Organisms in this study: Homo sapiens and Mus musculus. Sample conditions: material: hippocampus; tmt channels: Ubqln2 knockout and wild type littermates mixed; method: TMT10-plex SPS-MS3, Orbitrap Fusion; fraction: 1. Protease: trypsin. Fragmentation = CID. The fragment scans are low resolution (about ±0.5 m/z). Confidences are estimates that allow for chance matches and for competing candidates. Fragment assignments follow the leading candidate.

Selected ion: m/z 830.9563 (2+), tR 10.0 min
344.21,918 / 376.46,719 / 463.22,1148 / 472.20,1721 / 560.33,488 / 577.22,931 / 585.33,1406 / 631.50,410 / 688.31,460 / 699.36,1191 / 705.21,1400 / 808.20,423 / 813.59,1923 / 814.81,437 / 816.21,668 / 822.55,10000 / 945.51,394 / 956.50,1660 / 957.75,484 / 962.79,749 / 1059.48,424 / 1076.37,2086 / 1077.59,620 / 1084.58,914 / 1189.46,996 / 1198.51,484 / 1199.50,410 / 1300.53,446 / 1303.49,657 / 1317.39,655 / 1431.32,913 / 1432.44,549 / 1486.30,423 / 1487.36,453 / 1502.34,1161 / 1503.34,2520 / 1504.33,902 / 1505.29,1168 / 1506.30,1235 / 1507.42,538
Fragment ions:
376.46: y1
463.22: y2
577.22: y3
705.21: y4
1076.37: y7
1189.46: y8
344.21: b1
472.20: b2
585.33: b3
699.36: b4
956.50: b6
1084.58: b7
1198.51: b8
560.33: y3-NH3
688.31: y4-NH3
816.21: y5-H2O
945.51: y6-NH3
1059.48: y7-NH3
1300.53: y9-NH3
1199.50: b8 M+1
Likeliest peptide: (tmt)-NQLNQEQNSK(tmt)
Match confidence: 0.99
Next best: none close
Molecular formula: C63[13C]8H119N19[15N]2O24 | Calculated mass: 1659.8946 Da | Error: +2.1 ppm | Cleavages seen: 8 of 9 | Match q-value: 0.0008 | Neutral mass: 1659.898 Da | Residues the ladder does not order: Q5-E6